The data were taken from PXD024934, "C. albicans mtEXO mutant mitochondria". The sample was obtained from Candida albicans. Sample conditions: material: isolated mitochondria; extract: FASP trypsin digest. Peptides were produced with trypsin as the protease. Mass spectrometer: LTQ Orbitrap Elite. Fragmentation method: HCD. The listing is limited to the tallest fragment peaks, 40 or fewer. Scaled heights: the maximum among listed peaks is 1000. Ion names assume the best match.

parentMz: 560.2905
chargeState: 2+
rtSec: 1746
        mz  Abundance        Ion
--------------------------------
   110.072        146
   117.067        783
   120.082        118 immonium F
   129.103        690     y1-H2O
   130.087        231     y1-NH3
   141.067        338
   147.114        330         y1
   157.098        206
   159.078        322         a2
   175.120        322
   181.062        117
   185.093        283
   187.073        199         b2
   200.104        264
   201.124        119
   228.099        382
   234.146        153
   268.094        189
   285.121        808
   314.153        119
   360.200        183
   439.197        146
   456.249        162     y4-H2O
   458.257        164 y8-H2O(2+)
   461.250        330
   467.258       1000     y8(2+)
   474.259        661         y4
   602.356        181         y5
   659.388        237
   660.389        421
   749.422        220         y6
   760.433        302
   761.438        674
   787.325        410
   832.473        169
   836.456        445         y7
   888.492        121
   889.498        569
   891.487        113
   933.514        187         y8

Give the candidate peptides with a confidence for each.
ADPSFKPTEK
Chance of being right: 0.99

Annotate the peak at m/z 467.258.
m/z 467.258 is due to y8(2+), that is, the last 8 residues (PSFKPTEK), charge 2+.

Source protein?
Large ribosomal subunit protein uL18 (RPL5, Q5AGZ7), residues 249 to 258.

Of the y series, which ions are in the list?
y1, y4, y5, y6, y7 and y8.